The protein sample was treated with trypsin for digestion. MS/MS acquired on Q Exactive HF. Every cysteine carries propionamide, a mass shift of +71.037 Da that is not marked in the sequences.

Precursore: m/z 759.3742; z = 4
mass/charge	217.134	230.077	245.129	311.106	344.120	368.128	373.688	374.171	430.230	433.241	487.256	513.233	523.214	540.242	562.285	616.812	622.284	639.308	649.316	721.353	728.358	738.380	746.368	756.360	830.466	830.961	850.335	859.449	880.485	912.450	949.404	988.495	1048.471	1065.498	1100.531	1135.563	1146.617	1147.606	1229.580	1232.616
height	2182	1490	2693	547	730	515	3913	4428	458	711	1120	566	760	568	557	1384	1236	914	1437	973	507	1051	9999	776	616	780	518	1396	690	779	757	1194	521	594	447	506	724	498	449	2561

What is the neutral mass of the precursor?
Result 3033.468 Da; calc: (m/z − 1.00728) × 4.

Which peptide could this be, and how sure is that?
DNNPVVVLENELM[+15.9949]YGVPFELPSEAQSK
Confidence: 99%

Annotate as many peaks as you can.
- y4, 433.241
- y5, 562.285
- y6, 649.316
- y7, 746.368
- y7^2, 373.688
- y8, 859.449
- y8^2, 430.230
- y9, 988.495
- y10, 1135.563
- y11, 1232.616
- y11^2, 616.812
- b2, 230.077
- b3, 344.120
- b5, 540.242
- b6, 639.308
- b7, 738.380
- y7-H2O, 728.358
- b5-NH3, 523.214
- b6-NH3, 622.284
- b7-NH3, 721.353
- int. PF-CO, 217.134
- int. PF, 245.129
- int. M[+15.9949]Y, 311.106
- int. M[+15.9949]YG, 368.128
- int. PFE, 374.171
- int. PFEL, 487.256
- int. PSEAQ, 513.233

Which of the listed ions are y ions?
y4, y5, y6, y7, y8, y9, y10 and y11.

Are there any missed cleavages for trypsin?
No missed sites.

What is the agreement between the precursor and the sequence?
From the calculated m/z, 759.3733, an error of +1.2 ppm follows.